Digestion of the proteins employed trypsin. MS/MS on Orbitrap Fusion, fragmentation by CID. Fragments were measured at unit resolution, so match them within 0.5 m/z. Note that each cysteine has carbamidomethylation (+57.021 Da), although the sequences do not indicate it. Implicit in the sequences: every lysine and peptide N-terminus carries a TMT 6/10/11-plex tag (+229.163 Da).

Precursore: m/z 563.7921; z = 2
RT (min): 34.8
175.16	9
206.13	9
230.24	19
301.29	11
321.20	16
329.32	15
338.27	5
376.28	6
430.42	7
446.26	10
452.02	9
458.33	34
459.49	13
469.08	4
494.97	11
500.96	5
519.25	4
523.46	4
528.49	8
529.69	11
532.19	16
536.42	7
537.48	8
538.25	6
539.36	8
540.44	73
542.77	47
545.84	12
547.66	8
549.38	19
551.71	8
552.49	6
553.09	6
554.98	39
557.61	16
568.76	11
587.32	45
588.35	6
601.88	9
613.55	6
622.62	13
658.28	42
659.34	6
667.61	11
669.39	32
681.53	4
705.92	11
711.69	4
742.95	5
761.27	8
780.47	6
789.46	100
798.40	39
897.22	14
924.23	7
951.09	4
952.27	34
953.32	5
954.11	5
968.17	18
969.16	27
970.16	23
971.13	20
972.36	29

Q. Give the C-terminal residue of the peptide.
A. Arginine, i.e. R.

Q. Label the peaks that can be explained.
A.
175.16  y1 +R
338.27  y2 +Y
540.44  y4 +AM
669.39  y5 +E
798.40  y6 +E
329.32  b1 +V
458.33  b2 +E
587.32  b3 +E
658.28  b4 +A
789.46  b5 +M
321.20  y2-NH3
780.47  y6-H2O
301.29  a1
430.42  a2
554.98  precursor-H2O++
459.49  b2 isotope
588.35  b3 isotope
659.34  b4 isotope

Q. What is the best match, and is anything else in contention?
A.
- VEEAMYR (almost certain, 99%)